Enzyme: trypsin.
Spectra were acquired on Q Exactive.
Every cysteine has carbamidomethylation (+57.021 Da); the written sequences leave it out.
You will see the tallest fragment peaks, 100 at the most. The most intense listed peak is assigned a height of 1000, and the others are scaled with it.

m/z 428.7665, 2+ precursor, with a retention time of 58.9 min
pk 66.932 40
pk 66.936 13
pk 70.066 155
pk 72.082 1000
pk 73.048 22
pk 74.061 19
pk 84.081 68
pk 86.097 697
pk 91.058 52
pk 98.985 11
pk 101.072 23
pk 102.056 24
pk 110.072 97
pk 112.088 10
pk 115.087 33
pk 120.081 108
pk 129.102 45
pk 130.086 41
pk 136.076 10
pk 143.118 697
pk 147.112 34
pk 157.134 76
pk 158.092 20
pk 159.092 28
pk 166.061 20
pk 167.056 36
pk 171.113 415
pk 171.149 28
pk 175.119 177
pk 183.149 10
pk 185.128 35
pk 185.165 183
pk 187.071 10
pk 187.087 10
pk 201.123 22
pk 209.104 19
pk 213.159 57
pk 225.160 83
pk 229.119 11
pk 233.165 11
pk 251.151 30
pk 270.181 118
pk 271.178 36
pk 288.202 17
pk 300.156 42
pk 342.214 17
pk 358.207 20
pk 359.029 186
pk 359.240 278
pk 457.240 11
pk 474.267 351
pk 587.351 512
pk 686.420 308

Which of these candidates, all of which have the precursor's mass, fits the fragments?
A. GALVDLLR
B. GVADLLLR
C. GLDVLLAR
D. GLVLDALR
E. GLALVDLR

D, sequence GLVLDALR.

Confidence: 99%
Peak labels:
175.119: y1
288.202: y2
359.240: y3
474.267: y4
587.351: y5
686.420: y6
171.113: b2
270.181: b3
158.092: y1-NH3
271.178: y2-NH3
342.214: y3-NH3
457.240: y4-NH3
143.118: a2
157.134: internal AL-CO
185.128: internal AL
185.165: internal LV-CO
187.071: internal DA
201.123: internal LD-CO
213.159: internal LV
229.119: internal LD
300.156: internal LDA
72.082: V immonium
86.097: L/I immonium
112.088: R-NH3 immonium